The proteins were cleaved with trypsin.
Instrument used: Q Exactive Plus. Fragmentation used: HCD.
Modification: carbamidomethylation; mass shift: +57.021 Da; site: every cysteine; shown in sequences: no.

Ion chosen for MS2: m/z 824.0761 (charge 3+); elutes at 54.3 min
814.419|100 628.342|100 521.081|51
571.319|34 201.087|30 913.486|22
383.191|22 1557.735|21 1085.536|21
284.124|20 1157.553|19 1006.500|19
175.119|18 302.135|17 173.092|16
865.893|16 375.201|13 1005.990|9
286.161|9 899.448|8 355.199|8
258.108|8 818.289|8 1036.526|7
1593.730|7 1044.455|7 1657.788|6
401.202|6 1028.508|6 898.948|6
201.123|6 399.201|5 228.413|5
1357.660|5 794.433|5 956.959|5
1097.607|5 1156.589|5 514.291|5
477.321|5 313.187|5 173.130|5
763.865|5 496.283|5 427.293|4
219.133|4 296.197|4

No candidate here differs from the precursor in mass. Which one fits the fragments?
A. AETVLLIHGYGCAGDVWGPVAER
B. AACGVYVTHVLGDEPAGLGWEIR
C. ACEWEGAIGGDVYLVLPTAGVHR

Result: A, AETVLLIHGYGCAGDVWGPVAER.

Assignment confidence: confident
Fragment assignments:
a2 173.092
int. TV-28 173.130
y1 175.119
b2 201.087
int. TV 201.123
b3-18 284.124
y5^2+ 286.161
b3 302.135
y3 375.201
b4-18 383.191
y7-17^2+ 399.201
b4 401.202
int. TVLL 427.293
int. LLIH 477.321
b5-18 496.283
b5 514.291
y5 571.319
y6 628.342
y7 814.419
y16^2+ 865.893
y8 913.486
y9 1028.508
y10 1085.536
b10 1097.607
y11 1156.589
b15 1557.735
y15 1593.730